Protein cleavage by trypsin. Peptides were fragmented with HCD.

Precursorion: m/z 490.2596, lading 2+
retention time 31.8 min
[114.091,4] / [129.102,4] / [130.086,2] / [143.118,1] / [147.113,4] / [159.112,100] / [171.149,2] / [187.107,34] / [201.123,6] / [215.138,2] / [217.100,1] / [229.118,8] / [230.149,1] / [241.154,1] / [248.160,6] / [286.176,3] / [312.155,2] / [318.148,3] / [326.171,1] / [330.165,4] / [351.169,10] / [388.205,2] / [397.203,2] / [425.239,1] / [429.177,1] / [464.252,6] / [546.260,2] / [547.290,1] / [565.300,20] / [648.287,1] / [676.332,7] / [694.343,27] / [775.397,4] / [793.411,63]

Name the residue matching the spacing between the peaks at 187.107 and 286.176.
The gap amounts to 99.069; the matching residue is valine (V) at residue mass 99.068.

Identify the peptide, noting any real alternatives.
  SVVETLCTK (confidence 0.99)

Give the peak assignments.
y1-H2O	129.102
y1-NH3	130.086
y1	147.113
a2	159.112
b2	187.107
int(VE-CO)	201.123
int(TL)	215.138
int(LC)	217.100
int(VE)	229.118
y2-H2O	230.149
y2	248.160
b3	286.176
int(VET-H2O)	312.155
int(TLC)	318.148
int(VET)	330.165
y3	351.169
y7-H2O++	388.205
y4	464.252
y5-H2O	547.290
y5	565.300
y6-H2O	676.332
y6	694.343
y7-H2O	775.397
y7	793.411